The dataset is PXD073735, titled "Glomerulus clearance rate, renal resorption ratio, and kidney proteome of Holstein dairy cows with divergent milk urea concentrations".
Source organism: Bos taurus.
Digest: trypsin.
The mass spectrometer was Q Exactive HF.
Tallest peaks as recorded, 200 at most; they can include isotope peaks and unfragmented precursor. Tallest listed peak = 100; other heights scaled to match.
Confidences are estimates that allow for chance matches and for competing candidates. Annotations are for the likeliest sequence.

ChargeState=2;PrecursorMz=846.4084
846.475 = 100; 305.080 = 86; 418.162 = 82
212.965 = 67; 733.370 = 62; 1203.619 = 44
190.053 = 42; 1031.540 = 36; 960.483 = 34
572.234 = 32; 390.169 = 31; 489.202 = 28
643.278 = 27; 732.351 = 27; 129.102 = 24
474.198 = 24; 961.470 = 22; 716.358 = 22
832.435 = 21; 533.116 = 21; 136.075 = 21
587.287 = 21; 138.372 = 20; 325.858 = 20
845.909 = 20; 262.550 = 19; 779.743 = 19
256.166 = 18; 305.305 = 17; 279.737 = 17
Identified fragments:
733.370,y7
832.435,y8 +V
960.483,y9 +Q
1031.540,y10 +A
1203.619,y12 +TA
190.053,b1 +(ac)-M(ox)
305.080,b2 +D
418.162,b3 +L
489.202,b4 +A
129.102,y1-H2O
572.234,b5-H2O
643.278,b6-H2O
390.169,a3
Call: (ac)-M(ox)DLATAAQVSEAVAEK
Match probability: 0.99
Modifications: acetylation on the N-terminus and oxidation on M1; Molecular formula: C70H118N18O28S; Calculated mass: 1690.8084 Da; Precursor error: -3.6 ppm; Intensity explained: 54%; Bonds covered: 8 of 15; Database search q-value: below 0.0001; Protein: StAR-related lipid transfer protein 5 (STARD5, A1A4M6); Residues: 1-16; Observed mass: 1690.802 Da